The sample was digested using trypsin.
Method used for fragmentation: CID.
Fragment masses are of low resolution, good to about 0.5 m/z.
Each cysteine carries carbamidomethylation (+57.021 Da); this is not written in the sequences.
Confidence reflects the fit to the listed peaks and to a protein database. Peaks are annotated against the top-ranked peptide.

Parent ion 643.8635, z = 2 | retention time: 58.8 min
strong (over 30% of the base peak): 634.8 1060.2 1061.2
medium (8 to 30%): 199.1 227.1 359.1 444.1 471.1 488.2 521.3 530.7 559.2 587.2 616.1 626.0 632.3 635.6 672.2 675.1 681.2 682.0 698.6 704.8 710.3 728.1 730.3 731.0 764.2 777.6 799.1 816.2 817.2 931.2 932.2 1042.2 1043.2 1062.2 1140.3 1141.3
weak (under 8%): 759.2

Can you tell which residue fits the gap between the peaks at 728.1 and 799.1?
They sit 71.0 apart, and that matches alanine (A) (residue mass 71.0).

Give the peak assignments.
359.1 [y3 +LVK], 488.2 [y4 +E], 559.2 [y5 +A], 672.2 [y6 +L], 759.2 [y7 +S], 816.2 [y8 +G], 931.2 [y9 +D], 1060.2 [y10 +E], 530.7 [y10 2+], 227.1 [b2 +LI], 471.1 [b4 +ED], 728.1 [b7 +GSL], 799.1 [b8 +A], 1140.3 [b11 +ELV], 1042.2 [y10-H2O], 199.1 [a2], 587.2 [y11 2+ or a6], 634.8 [parent-H2O 2+], 817.2 [y8 M+1], 932.2 [y9 M+1], 1043.2 [y10-H2O M+1], 1061.2 [y10 M+1], 1141.3 [b11 M+1]

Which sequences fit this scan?
LIEDGSLAELVK
Estimated confidence: 99%

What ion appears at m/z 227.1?
The peak at m/z 227.1 comes from b2, that is, the first 2 residues (LI), charge 1+.

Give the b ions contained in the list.
b2, b4, b7, b8 and b11.